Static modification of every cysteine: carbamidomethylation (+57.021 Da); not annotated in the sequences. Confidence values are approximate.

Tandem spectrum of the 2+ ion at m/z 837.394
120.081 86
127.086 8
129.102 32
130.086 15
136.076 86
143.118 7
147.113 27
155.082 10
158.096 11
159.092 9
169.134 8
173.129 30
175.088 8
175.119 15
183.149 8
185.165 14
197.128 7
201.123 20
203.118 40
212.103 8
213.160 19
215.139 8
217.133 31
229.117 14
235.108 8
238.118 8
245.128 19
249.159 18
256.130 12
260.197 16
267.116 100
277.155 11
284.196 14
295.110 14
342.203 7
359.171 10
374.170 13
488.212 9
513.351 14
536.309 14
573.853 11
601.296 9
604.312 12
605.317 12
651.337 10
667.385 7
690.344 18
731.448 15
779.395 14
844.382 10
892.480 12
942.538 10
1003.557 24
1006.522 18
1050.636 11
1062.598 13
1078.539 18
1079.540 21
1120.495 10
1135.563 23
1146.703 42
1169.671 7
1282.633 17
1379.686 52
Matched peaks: y1 +K (147.113) | y2 +I (260.197) | y4 +FE (536.309) | y5 +D (651.337) | y6 +Q (779.395) | y7 +L (892.480) | y8 +N (1006.522) | y9 +E (1135.563) | y10 +F (1282.633) | y11 +P (1379.686) | y11++ (690.344) | b2 +M(ox)F (295.110) | y1-H2O (129.102) | y1-NH3 (130.086) | a2 (267.116) | int. PFE (374.170) | int. PFEN (488.212) | int. PFENL (601.296) | immonium F (120.081)
Interpretation: M(ox)FPFENLQDFEIK
Posterior probability: 99%
PTMs: oxidation on M1
Elemental formula: C78H112N16O23S
Calculated monoisotopic mass: 1672.7807 Da
Neutral mass: 1672.773 Da

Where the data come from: Experimental condition: organism: Metallosphaera javensis and Candidatus Micrarchaeota ARM-1; material: whole cells; treatment: co-culture with symbiont ARM-1. The proteins had been digested by trypsin. Mass spectrometer Orbitrap Exploris 480, fragmentation HCD.